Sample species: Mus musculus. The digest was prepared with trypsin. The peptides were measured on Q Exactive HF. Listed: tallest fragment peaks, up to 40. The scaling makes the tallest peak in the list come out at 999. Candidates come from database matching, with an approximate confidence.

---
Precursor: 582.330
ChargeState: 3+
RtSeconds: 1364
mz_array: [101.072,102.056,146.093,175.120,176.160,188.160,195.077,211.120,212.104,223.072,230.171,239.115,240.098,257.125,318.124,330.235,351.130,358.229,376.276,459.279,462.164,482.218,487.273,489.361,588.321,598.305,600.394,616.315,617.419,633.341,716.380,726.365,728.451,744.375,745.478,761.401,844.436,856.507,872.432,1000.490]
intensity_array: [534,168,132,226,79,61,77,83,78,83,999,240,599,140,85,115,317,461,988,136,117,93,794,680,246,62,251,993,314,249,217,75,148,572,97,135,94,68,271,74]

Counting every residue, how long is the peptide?
The peptide is 10 residues long.

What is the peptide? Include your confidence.
[+229.1629]-QEEQQQQQLK[+229.1629]
Confidence in the match: confident
Runners-up: none

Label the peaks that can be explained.
ion	m/z
Q immonium	101.072
E immonium	102.056
whole tag	230.171
internal QQ	257.125
a1	330.235
b1	358.229
y1	376.276
a2	459.279
b2	487.273
y2	489.361
a3	588.321
b3-H2O	598.305
y3-NH3	600.394
b3	616.315
y3	617.419
a4	716.380
b4-H2O	726.365
y4-NH3	728.451
b4	744.375
y4	745.478
a5	844.436
y5-NH3	856.507
b5	872.432
b6	1000.490

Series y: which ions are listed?
y1, y2, y3 and y4.

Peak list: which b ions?
b1, b2, b3, b4, b5 and b6.